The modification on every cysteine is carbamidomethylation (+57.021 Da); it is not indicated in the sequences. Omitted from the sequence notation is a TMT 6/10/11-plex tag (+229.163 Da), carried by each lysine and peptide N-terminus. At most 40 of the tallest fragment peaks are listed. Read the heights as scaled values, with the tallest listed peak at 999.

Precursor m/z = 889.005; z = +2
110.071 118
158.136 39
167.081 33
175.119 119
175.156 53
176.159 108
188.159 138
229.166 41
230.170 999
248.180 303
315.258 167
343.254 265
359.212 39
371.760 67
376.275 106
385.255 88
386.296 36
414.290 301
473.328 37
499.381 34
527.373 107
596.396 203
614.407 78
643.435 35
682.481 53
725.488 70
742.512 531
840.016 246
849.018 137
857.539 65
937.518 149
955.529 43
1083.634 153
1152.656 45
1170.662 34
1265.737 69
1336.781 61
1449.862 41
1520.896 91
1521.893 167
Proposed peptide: LALS[+79.9663]PEDKPIR
ID confidence: confident
Mods: phosphorylation on S4
Formula: C71[13C]8H136N17[15N]2O24P
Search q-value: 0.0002
From protein: Trinucleotide repeat-containing gene 18 protein (TNRC18, O15417)
Location: 1124-1134
Taxon: Homo sapiens
Peak identities: y1 at 175.12 | intact tag at 230.17 | a1 at 315.26 | b1 at 343.25 | y3 at 385.26 | a2 at 386.30 | b2 at 414.29 | a3 at 499.38 | b3 at 527.37 | b4-H3PO4 at 596.40 | y4-NH3 at 725.49 | y4 at 742.51 | p-H3PO4²⁺ at 840.02 | y5 at 857.54 | b7-H3PO4 at 937.52 | y7 at 1083.63 | y8-H3PO4 at 1152.66 | y9-H3PO4 at 1265.74 | y10-H3PO4 at 1336.78

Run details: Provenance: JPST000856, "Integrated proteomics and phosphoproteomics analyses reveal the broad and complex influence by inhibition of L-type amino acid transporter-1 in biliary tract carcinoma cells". Sample species: Homo sapiens. The sample: strain: KKU-213; material: biliary tract cancer cells; extract: IMAC phosphopeptide enrichment. Proteins were cut into peptides with trypsin. Spectra from Q Exactive.